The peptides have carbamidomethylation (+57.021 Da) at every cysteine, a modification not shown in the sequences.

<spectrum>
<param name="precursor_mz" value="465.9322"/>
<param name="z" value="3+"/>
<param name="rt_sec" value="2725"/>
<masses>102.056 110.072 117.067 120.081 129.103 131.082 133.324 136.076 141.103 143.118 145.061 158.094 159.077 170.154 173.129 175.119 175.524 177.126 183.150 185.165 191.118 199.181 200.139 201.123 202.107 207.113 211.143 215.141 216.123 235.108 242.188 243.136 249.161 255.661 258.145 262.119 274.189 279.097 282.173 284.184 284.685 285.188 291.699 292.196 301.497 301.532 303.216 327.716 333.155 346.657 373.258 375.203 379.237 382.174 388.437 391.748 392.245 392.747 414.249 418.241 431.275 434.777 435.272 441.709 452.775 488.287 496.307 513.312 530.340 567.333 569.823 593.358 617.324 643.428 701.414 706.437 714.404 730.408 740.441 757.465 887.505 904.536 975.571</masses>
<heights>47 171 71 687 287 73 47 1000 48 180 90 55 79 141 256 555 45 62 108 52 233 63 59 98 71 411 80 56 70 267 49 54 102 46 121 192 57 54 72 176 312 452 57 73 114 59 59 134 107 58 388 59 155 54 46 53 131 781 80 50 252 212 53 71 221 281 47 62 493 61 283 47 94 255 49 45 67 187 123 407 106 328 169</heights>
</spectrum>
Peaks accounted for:
Y immonium 136.076
F immonium 120.081
y1 175.119
y4 530.340
int YA-CO 207.113
y6 757.465
y7 904.536
y9(2+) 569.823
y8(2+) 488.287
int YA 235.108
y5 643.428
y3 431.275
y7(2+) 452.775
int FN 262.119
y8 975.571
y6(2+) 379.237
y6-NH3 740.441
b3 258.145
int AFN 333.155
y7-NH3 887.505
b2 145.061
y3-NH3 414.249
a2 117.067
y4-NH3 513.312
y2 303.216
int FNL 375.203
y1-NH3 158.094
int YAF 382.174
Peptide call: SGIYAFNLVQKR
Chance of being right: 99%
Precursor mass error: +5.5 ppm | Bonds covered: 10 of 11 | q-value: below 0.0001 | Measured neutral mass: 1394.775 Da

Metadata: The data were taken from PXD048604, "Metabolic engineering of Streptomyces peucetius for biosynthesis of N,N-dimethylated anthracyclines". organism=Streptomyces peucetius subsp. caesius. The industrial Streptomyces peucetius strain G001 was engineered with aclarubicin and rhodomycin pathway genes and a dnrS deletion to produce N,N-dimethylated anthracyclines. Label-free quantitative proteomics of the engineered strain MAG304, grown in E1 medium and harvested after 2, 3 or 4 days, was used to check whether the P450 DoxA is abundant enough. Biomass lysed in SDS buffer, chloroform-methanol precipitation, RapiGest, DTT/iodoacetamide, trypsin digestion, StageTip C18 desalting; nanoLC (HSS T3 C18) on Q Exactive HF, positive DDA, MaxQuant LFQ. Protease for the digest: trypsin. Recorded with HCD fragmentation (instrument: Q Exactive HF).